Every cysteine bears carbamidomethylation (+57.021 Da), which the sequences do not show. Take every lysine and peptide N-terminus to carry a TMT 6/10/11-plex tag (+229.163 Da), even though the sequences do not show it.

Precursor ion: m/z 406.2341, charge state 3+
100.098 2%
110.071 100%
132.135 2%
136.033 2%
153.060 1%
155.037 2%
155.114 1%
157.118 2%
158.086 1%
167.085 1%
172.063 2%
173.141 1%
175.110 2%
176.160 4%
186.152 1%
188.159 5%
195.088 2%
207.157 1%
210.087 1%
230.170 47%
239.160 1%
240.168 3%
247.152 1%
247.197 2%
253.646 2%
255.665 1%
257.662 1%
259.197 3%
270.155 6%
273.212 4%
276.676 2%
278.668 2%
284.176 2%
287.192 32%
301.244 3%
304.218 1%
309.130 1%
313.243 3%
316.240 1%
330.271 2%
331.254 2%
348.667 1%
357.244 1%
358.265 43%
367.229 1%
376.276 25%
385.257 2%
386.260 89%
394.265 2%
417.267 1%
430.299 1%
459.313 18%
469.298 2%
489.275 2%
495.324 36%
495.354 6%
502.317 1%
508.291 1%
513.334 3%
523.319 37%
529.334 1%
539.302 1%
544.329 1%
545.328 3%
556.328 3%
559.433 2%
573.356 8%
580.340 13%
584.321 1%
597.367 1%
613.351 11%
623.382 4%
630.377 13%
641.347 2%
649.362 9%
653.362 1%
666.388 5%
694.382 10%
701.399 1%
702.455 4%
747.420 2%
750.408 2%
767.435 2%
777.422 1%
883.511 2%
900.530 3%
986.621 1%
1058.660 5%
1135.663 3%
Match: GVHGNM(ox)K (confidence 0.99)
Modifications: oxidation on M6; Calculated mass: 1215.6800 Da; Mass error: +0.4 ppm; Explained intensity: 76%; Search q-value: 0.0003; Protein: RNA-binding protein 28 (RBM28, Q9NW13); Residues: 530-536; Protein's organism: Homo sapiens; Measured neutral mass: 1215.680 Da; Order not fixed by the main ion series: none
Peak labels:
110.071: imm H
386.260: b2
230.170: tag ion
358.265: a2
523.319: b3
495.324: a3
287.192: b1
376.276: y1
459.313: y2-64
630.377: y4-64
580.340: b4
694.382: b5
573.356: y3-64
666.388: a5
259.197: a1
195.088: internal-HG
767.435: y5-64
253.646: y2-17(2+)
777.422: b6-64
309.130: internal-HGN

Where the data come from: The analysed material came from Homo sapiens. Conditions of this sample: material: secretome (cell culture supernatant). The proteins had been digested by trypsin. The mass spectrometer was Q Exactive.